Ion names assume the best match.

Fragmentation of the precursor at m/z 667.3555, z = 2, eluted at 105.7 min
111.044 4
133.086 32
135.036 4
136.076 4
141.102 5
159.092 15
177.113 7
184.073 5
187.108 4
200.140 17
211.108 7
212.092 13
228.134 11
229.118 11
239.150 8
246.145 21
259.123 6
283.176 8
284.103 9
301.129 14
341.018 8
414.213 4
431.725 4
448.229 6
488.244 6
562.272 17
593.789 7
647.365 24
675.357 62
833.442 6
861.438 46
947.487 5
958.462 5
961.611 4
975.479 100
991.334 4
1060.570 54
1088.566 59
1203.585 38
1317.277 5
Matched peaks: {"y2": 246.145, "b3": 448.229, "b4": 562.272, "b5": 675.357, "b6": 861.438, "b7": 975.479, "b7(2+)": 488.244, "b8": 1088.566, "y2-H2O": 228.134, "y2-NH3": 229.118, "b7-NH3": 958.462, "a5": 647.365, "a6": 833.442, "a7": 947.487, "a8": 1060.570, "WN internal": 301.129, "NIW internal": 414.213, "imm Y": 136.076, "imm W": 159.092}
Possible peptides:
1. RYQNIWNINL (0.99)
Calculated monoisotopic mass: 1332.6939 Da; Precursor error: +1.9 ppm; Share of listed intensity explained: 70%; Bonds covered: 6 of 9; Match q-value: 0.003; Source protein: Glutathione S-transferase kappa 1 (GSTK1, Q9Y2Q3); Taxon: Homo sapiens

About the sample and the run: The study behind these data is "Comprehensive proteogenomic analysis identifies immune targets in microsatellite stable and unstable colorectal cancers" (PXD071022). Species: Homo sapiens. Sample details: material: primary tumor tissue (sigmoid colon); clinical group: colon adenocarcinoma; extract: HLA class I peptides (W6/32 immunoprecipitation). The spectra come from peptides that were not subjected to protease digestion. MS used: Orbitrap Ascend.